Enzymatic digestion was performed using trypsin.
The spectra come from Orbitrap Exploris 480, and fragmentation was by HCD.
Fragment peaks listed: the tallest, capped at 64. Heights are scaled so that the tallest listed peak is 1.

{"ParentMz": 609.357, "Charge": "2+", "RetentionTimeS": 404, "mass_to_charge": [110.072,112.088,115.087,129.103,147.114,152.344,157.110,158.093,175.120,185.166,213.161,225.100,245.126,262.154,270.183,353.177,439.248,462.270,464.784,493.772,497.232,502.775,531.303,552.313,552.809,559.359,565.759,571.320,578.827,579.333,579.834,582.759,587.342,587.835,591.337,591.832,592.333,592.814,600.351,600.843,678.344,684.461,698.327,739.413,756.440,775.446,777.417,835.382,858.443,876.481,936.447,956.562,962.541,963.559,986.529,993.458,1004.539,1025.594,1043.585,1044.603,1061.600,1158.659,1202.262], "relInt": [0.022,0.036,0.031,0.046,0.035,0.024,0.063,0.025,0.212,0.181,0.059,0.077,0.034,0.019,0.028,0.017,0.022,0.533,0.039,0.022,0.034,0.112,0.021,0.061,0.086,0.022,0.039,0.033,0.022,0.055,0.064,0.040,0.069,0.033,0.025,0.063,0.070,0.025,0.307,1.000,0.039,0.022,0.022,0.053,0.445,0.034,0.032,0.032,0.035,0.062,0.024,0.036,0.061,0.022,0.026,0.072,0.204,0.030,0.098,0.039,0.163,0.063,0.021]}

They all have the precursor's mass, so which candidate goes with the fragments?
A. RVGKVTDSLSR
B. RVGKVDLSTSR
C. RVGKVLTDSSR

A. Ion matches (b and y): 11 for A, 9 for B and 9 for C.

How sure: firm
Fragment assignments:
175.12: y1
262.15: y2
462.27: y4
678.34: y6
777.42: y7
962.54: y9
1061.60: y10
531.30: y10++
756.44: b7
956.56: b9
1043.59: b10
157.11: y1-H2O
158.09: y1-NH3
245.13: y2-NH3
739.41: b7-NH3
1025.59: b10-H2O
600.35: prec-H2O++
600.84: prec-NH3++
112.09: Imm-R-NH3
Probably mixed in: IVGATTDKNGLK, 2+, precursor 608.85. Ions: y1 147.11, b2 213.16, b3 270.18, y5 559.36, y8 876.48, y10 1004.54